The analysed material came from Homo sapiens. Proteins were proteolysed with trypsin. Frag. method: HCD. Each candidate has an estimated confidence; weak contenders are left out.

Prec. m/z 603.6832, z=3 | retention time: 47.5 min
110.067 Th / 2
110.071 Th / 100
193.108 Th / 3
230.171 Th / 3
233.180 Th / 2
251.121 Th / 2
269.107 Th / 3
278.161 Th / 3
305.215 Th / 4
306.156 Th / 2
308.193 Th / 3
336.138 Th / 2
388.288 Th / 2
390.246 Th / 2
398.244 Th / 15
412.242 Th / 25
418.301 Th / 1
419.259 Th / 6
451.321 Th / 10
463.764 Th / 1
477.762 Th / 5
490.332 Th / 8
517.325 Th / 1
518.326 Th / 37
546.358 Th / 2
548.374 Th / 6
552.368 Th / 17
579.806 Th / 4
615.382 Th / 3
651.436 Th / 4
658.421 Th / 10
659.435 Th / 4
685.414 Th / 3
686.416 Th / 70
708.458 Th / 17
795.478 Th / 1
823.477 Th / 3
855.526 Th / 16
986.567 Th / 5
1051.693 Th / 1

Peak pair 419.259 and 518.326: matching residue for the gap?
Difference 99.067, in line with valine (V) (residue mass 99.068).

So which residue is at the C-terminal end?
Lysine, K.

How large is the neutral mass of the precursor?
1808.028 Da, calculated as (m/z − 1.00728) × 3.

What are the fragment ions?
mz,ion
451.321,y1+
552.368,y2+
651.436,y3+
708.458,y4+
855.526,y5+
986.567,y6+
419.259,b2+
518.326,b3+
615.382,b4+
686.416,b5+
823.477,b6+
412.242,b6++
477.762,b7++
579.806,b9++
490.332,a3+
658.421,a5+
795.478,a6+
269.107,internal-HM
306.156,internal-PAH
336.138,internal-MFG
110.071,H immonium
305.215,tag ion

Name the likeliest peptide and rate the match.
(tmtpro)-GGVPAHMFGVTK(tmtpro)
Probability: 0.99
Competing matches: none found

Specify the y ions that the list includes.
y1, y2, y3, y4, y5 and y6.

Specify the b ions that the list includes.
b2, b3, b4, b5, b6, b7 and b9.